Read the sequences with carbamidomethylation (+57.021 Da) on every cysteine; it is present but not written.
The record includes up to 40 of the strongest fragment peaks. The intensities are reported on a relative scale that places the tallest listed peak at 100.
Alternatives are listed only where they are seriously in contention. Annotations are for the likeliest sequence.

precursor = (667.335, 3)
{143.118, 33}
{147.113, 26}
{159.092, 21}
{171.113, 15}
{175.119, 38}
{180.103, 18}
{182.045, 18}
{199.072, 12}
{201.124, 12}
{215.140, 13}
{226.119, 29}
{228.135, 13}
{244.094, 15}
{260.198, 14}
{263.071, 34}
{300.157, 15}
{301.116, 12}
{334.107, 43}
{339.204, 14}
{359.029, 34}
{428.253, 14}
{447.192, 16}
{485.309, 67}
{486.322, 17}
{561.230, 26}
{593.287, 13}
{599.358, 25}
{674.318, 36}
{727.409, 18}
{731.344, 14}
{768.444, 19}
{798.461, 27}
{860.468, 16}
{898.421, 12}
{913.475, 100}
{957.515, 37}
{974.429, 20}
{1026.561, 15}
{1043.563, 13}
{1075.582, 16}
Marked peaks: 147.113 [y1 +K], 260.198 [y2 +I], 485.309 [y4 +PQ], 599.358 [y5 +N], 727.409 [y6 +Q], 913.475 [y8 +DA], 1026.561 [y9 +I], 263.071 [b2 +DM(ox)], 334.107 [b3 +A], 447.192 [b4 +L], 561.230 [b5 +N], 674.318 [b6 +I], 731.344 [b7 +G], 974.429 [b9 +NE], 199.072 [b2-CH4SO], 143.118 [internal-IG-CO], 171.113 [internal-IG], 226.119 [internal-PQ], 228.135 [internal-LN], 244.094 [internal-NE], 300.157 [internal-IDA], 301.116 [internal-GNE], 339.204 [internal-PQI]
Candidate: DM(ox)ALNIGNEIDAQNPQIK
Est. probability: 90%
Runners-up: n/a
Modified residues: oxidation on M2
Elemental formula: C83H138N24O31S
Theoretical neutral mass: 1998.9681 Da
Cleavages seen: 13 of 17
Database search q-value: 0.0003
Organism: Homo sapiens
Order not shown by the fragments: D1-M2, N8-E9, D11-A12, P15-Q16

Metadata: This sample is of Homo sapiens origin. Recorded for this sample: time: 7 h; method: label-free. The peptides result from digestion with trypsin. Fragmentation was done with HCD.